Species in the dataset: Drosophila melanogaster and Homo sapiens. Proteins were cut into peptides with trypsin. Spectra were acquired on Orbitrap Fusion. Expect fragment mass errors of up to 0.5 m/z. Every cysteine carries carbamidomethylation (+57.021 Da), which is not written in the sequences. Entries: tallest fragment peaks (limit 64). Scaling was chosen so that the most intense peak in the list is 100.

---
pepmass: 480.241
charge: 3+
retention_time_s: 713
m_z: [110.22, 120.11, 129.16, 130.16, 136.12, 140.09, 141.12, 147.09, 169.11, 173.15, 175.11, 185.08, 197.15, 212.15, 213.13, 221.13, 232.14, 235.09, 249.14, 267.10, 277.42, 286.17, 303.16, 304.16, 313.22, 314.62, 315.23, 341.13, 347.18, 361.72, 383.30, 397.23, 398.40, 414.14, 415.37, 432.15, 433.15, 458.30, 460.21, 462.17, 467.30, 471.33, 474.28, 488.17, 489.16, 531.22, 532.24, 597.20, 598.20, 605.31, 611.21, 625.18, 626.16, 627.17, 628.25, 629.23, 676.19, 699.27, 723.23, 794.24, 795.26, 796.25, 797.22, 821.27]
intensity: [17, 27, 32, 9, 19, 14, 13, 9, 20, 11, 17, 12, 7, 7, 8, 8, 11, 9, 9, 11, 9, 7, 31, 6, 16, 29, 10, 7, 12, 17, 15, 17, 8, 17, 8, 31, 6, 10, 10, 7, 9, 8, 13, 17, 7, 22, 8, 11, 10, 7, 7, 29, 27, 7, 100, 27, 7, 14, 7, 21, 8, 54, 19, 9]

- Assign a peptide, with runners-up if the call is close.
  1. QTFEHPAPVEQR (confident)

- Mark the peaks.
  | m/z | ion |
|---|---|
| 175.11 | y1 |
| 303.16 | y2 |
| 432.15 | y3 |
| 531.22 | y4 |
| 628.25 | y5 |
| 314.62 | y5 2+ |
| 699.27 | y6 |
| 796.25 | y7 |
| 467.30 | y8 2+ |
| 605.31 | y10 2+ |
| 286.17 | y2-NH3 |
| 414.14 | y3-H2O |
| 611.21 | y5-NH3 |
| 341.13 | y6-H2O 2+ |
| 488.17 | b4-H2O |
| 625.18 | b5-H2O |
| 723.23 | b6-NH3 |
| 361.72 | b6-H2O 2+ |
| 397.23 | b7-H2O 2+ |
| 474.28 | parent-H2O 3+ |
| 120.11 | imm(F) |
| 433.15 | y3 iso1 |
| 532.24 | y4 iso1 |
| 629.23 | y5 iso1 |
| 797.22 | y7 iso1 |

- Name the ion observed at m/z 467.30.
  At m/z 467.30 the ion is y8 2+, which denotes the last 8 residues (HPAPVEQR), charge 2+.

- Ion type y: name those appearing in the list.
  y1, y2, y3, y4, y5, y6, y7, y8 and y10.

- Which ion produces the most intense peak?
  Ion y5 is the peak at m/z 628.25: the last 5 residues (PVEQR), charge 1+.